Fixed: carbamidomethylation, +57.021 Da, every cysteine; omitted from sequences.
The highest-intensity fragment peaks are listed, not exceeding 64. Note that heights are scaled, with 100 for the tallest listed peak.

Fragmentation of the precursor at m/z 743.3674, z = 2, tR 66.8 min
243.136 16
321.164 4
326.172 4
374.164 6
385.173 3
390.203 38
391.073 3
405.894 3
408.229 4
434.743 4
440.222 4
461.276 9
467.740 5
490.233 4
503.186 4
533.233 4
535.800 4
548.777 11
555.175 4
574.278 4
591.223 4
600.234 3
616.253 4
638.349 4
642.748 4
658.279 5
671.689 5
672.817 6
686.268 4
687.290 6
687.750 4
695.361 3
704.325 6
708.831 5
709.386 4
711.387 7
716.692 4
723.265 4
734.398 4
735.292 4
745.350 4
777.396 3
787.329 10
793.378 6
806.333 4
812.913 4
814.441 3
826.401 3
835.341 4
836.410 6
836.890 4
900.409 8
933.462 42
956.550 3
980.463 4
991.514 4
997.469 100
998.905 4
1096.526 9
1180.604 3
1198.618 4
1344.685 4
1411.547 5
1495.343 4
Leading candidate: IEFVPLESYNM[+15.9949]K (confident)
PTMs: oxidation on M11
Chemical formula: C68H104N14O21S
Calculated monoisotopic mass: 1484.7221 Da
Matched intensity: 54%
Protein match: Nidogen 1 (NID1, A0A674A8M5)
Position in protein: 919-930
Observed mass: 1484.720 Da
Order not fixed by the main ion series: I1-E2, S8-K12
Assignments: 243.136 = b2, 390.203 = b3, 490.233 = y8-H2O^2, 548.777 = y9^2, 658.279 = y5, 704.325 = int PLESYN, 787.329 = y6, 836.410 = y7-CH4SO, 900.409 = y7, 933.462 = y8-CH4SO, 997.469 = y8, 1096.526 = y9

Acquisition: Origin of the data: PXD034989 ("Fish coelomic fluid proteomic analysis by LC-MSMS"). Proteins were proteolysed with trypsin. The mass spectrometer used for acquisition was timsTOF Pro.